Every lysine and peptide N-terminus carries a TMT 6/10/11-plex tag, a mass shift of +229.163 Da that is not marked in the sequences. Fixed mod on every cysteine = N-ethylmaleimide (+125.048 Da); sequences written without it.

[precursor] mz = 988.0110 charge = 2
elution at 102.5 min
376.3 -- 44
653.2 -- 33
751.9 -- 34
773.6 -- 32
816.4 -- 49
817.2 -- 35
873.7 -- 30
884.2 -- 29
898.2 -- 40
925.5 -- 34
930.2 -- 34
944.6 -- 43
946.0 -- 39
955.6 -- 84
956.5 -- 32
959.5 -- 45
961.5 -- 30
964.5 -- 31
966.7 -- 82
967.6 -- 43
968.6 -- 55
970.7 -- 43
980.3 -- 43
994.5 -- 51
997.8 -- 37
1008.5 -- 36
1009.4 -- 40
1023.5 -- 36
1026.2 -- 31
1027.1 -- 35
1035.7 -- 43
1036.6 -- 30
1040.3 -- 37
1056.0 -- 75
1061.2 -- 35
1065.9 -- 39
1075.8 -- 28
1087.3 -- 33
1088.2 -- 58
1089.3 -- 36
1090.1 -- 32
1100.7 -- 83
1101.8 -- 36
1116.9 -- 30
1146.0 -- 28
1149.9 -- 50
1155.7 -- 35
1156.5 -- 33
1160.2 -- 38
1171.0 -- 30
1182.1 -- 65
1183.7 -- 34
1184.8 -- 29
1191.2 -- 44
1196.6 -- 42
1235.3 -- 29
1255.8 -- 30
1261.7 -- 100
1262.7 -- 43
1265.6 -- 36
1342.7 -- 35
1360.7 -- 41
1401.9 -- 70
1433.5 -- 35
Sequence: GLYAAFDCTATMK, probability 0.60; or something else, probability 0.40
Observed mass: 1974.007 Da
Fragment annotation:
- 376.3: y1
- 1008.5: y6

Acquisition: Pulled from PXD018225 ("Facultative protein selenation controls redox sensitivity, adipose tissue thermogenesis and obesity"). Sample species: Mus musculus. The protein sample was treated with trypsin for digestion. Precursors were fragmented using CID; instrument: LTQ Orbitrap Velos. Fragment m/z values are accurate only to about 0.5.